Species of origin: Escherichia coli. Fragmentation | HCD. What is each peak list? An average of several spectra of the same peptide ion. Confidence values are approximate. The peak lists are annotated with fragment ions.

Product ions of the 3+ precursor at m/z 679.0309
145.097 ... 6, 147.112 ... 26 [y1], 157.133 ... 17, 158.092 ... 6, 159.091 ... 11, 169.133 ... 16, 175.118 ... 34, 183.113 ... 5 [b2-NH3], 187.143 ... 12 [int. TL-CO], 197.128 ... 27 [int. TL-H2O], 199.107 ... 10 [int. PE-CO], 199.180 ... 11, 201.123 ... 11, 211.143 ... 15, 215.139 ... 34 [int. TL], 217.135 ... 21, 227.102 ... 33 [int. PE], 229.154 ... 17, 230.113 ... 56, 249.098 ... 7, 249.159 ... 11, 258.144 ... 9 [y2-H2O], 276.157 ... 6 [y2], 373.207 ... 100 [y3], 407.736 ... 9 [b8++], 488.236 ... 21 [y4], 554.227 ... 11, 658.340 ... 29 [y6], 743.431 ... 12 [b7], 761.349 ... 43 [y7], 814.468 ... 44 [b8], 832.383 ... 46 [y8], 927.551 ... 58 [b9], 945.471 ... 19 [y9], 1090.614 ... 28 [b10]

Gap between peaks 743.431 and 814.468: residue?
Taking the difference yields 71.037, in agreement with alanine (A), residue mass 71.037.

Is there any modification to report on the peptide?
None to report.

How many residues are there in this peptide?
It has 19 residues.

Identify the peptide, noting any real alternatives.
KATLDTLALYLACGIDPEK
Match probability: 99%

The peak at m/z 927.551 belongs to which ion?
Identity of m/z 927.551: b9 - the first 9 residues (KATLDTLAL), charge 1+.

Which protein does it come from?
Tryptophan--tRNA ligase (trpS, P00954), residues 58 to 76.

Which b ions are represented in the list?
b7, b8, b9 and b10.

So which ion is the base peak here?
The annotation at m/z 373.207 is y3, which stands for the last 3 residues (PEK), charge 1+.